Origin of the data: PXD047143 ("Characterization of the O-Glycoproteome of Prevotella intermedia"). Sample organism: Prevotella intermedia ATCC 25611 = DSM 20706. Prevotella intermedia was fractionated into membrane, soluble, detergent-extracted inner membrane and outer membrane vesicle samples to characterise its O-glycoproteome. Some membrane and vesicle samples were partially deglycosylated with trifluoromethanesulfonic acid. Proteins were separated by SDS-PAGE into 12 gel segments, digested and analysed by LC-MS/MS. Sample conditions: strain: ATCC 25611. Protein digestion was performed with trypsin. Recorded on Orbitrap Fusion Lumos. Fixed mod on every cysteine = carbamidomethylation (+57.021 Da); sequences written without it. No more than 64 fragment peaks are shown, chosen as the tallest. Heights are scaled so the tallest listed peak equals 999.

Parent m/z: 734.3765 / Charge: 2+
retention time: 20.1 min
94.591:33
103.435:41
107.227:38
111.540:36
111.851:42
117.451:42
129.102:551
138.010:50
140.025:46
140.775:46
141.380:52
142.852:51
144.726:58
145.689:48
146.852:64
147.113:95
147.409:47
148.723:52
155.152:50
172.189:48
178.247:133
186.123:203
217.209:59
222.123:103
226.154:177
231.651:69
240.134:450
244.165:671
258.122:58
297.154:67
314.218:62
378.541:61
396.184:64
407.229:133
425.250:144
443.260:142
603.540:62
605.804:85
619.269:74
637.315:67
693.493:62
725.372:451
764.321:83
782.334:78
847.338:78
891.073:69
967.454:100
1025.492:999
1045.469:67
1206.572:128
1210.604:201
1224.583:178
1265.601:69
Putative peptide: EKGKPYQTEYPK (almost certain, 99%)
PTMs: none
Molecular formula: C67H102N16O21
Calculated mass: 1466.7405 Da
Precursor error: -1.4 ppm
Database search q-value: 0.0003
Order taken from the database: E1-K2, G3-K4, P5-Q7, T8-E9
Identified fragments: y8 (1025.492); y2 (244.165); y1-H2O (129.102); parent-H2O++ (725.372); b2-H2O (240.134); int KG (186.123); y10 (1210.604); b10 (1224.583); y2-H2O (226.154); b4-H2O (425.250); b4 (443.260); y3 (407.229); b10-H2O (1206.572); y1 (147.113); y10++ (605.804); int PYQTEY (782.334); int PYQTE (619.269); y5 (637.315); b3-H2O (297.154); int KGK (314.218)